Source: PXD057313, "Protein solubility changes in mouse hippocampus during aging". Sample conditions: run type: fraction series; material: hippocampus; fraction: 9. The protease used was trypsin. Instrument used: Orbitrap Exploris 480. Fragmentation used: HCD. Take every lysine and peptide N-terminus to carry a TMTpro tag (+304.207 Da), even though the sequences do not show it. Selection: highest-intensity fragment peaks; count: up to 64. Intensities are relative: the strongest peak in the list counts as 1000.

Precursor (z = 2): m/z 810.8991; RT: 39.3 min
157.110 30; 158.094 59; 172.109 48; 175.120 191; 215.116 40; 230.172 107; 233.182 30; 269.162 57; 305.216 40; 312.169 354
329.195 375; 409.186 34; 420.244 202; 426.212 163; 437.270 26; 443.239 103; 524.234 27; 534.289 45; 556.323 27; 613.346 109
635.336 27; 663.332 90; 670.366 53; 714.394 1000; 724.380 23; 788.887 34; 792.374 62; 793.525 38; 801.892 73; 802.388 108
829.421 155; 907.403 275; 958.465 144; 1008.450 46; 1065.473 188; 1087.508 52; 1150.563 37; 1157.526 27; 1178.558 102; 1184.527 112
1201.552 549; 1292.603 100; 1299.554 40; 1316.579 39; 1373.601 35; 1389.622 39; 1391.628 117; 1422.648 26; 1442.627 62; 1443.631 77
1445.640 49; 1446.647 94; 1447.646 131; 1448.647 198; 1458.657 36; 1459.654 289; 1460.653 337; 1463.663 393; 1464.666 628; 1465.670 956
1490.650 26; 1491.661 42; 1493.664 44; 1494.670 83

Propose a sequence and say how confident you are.
DNEEDTGLNPGR
Reliability: very high

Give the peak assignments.
mz,ion
175.120,y1
329.195,y3
443.239,y4
556.323,y5
613.346,y6
714.394,y7
829.421,y8
958.465,y9
1087.508,y10
1201.552,y11
420.244,b1
534.289,b2
663.332,b3
792.374,b4
907.403,b5
1008.450,b6
1065.473,b7
1178.558,b8
1292.603,b9
157.110,y1-H2O
158.094,y1-NH3
215.116,y2-NH3
312.169,y3-NH3
426.212,y4-NH3
1184.527,y11-NH3
635.336,a3
1150.563,a8
801.892,parent-H2O^2
802.388,parent-NH3^2
305.216,tag ion

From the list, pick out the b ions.
b1, b2, b3, b4, b5, b6, b7, b8 and b9.